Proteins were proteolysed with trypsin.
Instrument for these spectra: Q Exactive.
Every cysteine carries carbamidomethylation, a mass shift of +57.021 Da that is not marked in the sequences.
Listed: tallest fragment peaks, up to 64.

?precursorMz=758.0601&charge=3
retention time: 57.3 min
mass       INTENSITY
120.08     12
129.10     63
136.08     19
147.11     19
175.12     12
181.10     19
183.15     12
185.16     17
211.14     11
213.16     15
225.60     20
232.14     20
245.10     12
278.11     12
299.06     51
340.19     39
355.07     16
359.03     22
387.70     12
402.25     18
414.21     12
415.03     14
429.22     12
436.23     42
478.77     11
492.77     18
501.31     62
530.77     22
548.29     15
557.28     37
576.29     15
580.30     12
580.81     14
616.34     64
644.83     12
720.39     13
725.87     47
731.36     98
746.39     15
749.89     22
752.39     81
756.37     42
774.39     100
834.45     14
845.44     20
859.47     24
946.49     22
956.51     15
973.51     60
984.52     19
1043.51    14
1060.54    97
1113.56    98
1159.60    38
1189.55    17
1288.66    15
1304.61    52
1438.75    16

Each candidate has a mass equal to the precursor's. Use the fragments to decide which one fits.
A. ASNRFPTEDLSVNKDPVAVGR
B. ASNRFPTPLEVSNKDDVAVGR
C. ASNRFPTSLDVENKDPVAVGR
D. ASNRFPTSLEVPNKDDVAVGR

B, which is ASNRFPTPLEVSNKDDVAVGR. Matched b and y ions by option: 9 for A, 24 for B, 9 for C and 13 for D.

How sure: firm, 99%
Peak labels: 120.08 is immonium F, 175.12 is y1, 183.15 is int. PL-CO, 211.14 is int. PL, 232.14 is y2, 340.19 is int. PLE, 387.70 is b7++, 402.25 is y4, 429.22 is b4, 436.23 is b8++, 492.77 is b9++, 501.31 is y5, 530.77 is y10++, 548.29 is b10-H2O++, 557.28 is b10++, 576.29 is b5, 580.30 is y11++, 580.81 is y11++ M+1, 616.34 is y6, 644.83 is y12++, 731.36 is y7, 749.89 is y14++, 752.39 is p-NH3+++, 756.37 is b7-H2O, 774.39 is b7, 859.47 is y8, 973.51 is y9, 984.52 is b9, 1043.51 is y10-NH3, 1060.54 is y10, 1113.56 is b10, 1159.60 is y11, 1288.66 is y12